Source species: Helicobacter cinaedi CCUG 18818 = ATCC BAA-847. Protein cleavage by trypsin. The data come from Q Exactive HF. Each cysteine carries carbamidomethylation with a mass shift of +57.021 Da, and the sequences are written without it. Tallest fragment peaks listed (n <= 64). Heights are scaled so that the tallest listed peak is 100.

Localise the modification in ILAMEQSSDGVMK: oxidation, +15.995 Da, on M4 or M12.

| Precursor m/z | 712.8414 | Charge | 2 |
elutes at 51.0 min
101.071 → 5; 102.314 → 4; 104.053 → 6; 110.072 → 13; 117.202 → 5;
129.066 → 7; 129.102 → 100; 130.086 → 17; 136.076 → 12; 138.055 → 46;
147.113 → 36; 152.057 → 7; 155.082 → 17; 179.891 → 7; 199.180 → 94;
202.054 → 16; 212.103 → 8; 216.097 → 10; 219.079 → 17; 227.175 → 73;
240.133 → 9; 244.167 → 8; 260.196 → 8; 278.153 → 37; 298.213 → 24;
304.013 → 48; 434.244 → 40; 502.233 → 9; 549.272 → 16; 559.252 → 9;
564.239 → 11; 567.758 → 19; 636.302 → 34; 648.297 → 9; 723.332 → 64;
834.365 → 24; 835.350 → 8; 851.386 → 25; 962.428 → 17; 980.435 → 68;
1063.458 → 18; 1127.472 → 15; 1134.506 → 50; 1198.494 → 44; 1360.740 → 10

Evidence: y4 at 434.244, y7 at 723.332 and y9 at 980.435. Fits M4. Does not fit M12. The modification resides on M4; written in full, ILAM[Oxidation]EQSSDGVMK.

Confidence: 99%
Annotated peaks: y1-H2O = 129.102, a2 = 199.180, b2 = 227.175, y9 = 980.435, y7 = 723.332, y11-CH4SO = 1134.506, y4 = 434.244, y2 = 278.153, y1 = 147.113, y6 = 636.302, y8 = 851.386, b3 = 298.213, y8-NH3 = 834.365, y9-H2O = 962.428, y1-NH3 = 130.086, internal AM[Oxidation] = 219.079, y5 = 549.272, y10 = 1127.472, y10^2+ = 564.239, internal QS = 216.097, Imm-M = 104.053, Imm-Q = 101.071